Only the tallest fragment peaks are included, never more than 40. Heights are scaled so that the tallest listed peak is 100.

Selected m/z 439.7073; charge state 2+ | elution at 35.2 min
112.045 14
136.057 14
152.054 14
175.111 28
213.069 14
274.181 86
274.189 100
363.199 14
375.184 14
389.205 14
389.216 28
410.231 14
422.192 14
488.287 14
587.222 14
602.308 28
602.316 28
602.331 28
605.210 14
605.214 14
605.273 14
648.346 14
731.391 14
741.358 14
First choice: M(+15.99)ENVDVR (prob. 99%)
PTMs: oxidation on M1 | Theoretical neutral mass: 877.3964 Da | Error: +4.2 ppm | Share of listed intensity explained: 33% | Cleavages seen: 4 of 6 | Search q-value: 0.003 | Protein match: Mitochondrial chaperonin 60 (cpn60C, I2FKQ9) | Residues: 336-342 | Organism: Chlamydomonas reinhardtii | Neutral mass: 877.400 Da | Residues whose order the peaks leave open: M1-E2, V6-R7
Fragment assignments:
y2	274.19
y3	389.22
y4	488.29
y5	602.33
b5-H2O	587.22

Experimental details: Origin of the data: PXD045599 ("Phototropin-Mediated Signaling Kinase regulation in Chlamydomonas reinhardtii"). organism=Chlamydomonas reinhardtii. The proteins were cleaved with trypsin. The measurements were made on TripleTOF 5600.